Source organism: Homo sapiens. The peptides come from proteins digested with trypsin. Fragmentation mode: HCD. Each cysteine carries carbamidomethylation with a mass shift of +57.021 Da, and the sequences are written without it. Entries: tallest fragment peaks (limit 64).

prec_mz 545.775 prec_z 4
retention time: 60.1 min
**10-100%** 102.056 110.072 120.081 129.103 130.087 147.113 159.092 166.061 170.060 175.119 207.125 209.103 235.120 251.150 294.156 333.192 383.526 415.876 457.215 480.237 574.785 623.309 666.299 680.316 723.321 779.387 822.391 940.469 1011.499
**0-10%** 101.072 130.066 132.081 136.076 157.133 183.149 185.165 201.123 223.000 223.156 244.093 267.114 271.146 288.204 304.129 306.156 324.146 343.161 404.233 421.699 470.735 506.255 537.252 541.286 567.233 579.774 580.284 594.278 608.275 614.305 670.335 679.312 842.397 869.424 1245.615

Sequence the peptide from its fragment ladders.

Converting the precursor at m/z 545.775 (4+) to neutral mass gives 2179.071 Da.

y series from the C-terminal end, starting value H2O + H+ (19.018):
y1 147.113: +128.095 = K
y2 333.192: +186.079 = W
y3 404.233: +71.041 = A
y4 541.286: +137.053 = H
y5 670.335: +129.049 = E
y7 869.424: +199.089 = a gap consistent with A + Q
y8 940.469: +71.045 = A
y9 1011.499: +71.030 = A
y11 1245.615: +234.116 = a gap consistent with A + Y, or F + S, or H + P
Gap between the last y ion and the whole peptide (MH+): 934.46 = a gap (residues unknown)

With a proton (1.007) as the starting point, the b ladder from the N-terminus reads:
b2 294.156: +293.149 = a gap consistent with H + R
b3 480.237: +186.081 = W
b4 537.252: +57.015 = G
b5 594.278: +57.026 = G
b6 723.321: +129.043 = E
b7 822.391: +99.070 = V

Between the cleavages of b 822.391 and y 1245.615, by the precursor mass: 113.08 = L/I

Reading, N- to C-terminus: <293.149>WGGEVL<234.116>AA<199.089>EHAWK (unresolved stretches are given as masses). I and L are not distinguished.

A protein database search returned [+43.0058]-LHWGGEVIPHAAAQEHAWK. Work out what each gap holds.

[+43.0058]-LH accounts for the 293.149 gap (calc. 293.149).
PH accounts for the 234.116 gap (calc. 234.112).
AQ accounts for the 199.089 gap (calc. 199.096).
The whole peptide comes to 2179.071 Da, against 2179.071 measured.

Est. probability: 0.99
Peak labels: 147.11 [y1], 333.19 [y2], 404.23 [y3], 541.29 [y4], 271.15 [y4++], 670.34 [y5], 869.42 [y7], 940.47 [y8], 470.74 [y8++], 1011.50 [y9], 506.26 [y9++], 574.79 [y10++], 383.53 [y10+++], 1245.62 [y11], 623.31 [y11++], 415.88 [y11+++], 294.16 [b2], 480.24 [b3], 537.25 [b4], 594.28 [b5], 723.32 [b6], 822.39 [b7], 130.09 [y1-NH3], 614.31 [y11-H2O++], 129.10 [a1], 207.13 [internal PH-CO], 209.10 [internal HA], 235.12 [internal PH], 244.09 [internal GGE], 306.16 [internal PHA], 324.15 [internal HW], 343.16 [internal GGEV], 101.07 [Q immonium], 102.06 [E immonium], 110.07 [H immonium], 159.09 [W immonium]